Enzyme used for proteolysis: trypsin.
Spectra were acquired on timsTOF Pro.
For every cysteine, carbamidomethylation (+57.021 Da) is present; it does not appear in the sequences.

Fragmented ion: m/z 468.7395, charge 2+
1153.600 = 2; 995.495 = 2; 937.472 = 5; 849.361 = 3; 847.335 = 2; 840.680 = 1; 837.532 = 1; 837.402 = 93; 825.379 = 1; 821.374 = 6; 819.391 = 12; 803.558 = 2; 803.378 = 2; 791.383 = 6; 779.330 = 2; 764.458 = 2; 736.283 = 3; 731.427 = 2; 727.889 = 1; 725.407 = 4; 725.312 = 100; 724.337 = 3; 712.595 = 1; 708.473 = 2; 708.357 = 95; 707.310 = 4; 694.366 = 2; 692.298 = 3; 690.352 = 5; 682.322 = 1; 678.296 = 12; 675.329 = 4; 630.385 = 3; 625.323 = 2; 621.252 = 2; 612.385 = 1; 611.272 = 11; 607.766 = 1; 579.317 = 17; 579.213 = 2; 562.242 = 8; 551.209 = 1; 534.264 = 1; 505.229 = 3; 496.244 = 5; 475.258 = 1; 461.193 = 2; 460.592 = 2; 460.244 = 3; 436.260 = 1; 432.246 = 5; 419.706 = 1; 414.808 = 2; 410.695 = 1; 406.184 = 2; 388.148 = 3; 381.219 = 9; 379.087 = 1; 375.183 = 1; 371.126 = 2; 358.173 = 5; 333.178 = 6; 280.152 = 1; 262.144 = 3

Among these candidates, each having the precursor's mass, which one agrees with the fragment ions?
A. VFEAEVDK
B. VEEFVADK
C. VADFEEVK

B

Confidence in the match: secure
Peak annotations:
ion	m/z
y6	708.357
y7	837.402
y5	579.317
y7-H2O	819.391
y3	333.178
y6-H2O	690.352
y4	432.246
b6	675.329
b4	505.229
y2	262.144
y7-NH3^2+	410.695